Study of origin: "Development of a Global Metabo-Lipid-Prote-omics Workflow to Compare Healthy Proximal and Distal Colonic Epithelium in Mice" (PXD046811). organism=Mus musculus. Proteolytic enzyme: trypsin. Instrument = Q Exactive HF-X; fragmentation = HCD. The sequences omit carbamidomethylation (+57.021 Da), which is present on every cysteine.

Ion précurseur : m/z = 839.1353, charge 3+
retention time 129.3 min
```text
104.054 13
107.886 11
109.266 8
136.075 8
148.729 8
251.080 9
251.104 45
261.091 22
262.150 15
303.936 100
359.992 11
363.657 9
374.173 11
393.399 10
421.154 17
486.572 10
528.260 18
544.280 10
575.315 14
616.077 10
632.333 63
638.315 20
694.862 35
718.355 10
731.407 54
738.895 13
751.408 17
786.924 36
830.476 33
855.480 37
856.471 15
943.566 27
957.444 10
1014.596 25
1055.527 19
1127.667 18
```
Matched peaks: y2 +SR (262.150); y5 +ALE (575.315); y6 +G (632.333); y7 +V (731.407); y8 +V (830.476); y9 +L (943.566); y10 +A (1014.596); y11 +I (1127.667); b7 (855.480); b10^2+ +PCY (638.315); b11^2+ +L (694.862); b12^2+ +I (751.408); b13^2+ +A (786.924); y3-NH3 (374.173); b4-H2O (528.260); int. PCY (421.154); imm(Y) (136.075)
Peptide matches:
1. FNQRVPIPCYLIALVVGALESR: fairly high, 90%
Monoisotopic mass: 2514.3781 Da; Precursor error: +2.4 ppm; Share of listed intensity explained: 57%; Cleavages seen: 10 of 21; Protein match: Leukotriene A-4 hydrolase (Lta4h, P24527); Species: Mus musculus; Measured neutral mass: 2514.384 Da; Residues the ladder does not order: F1-I7, P8-Y10, A18-E20, S21-R22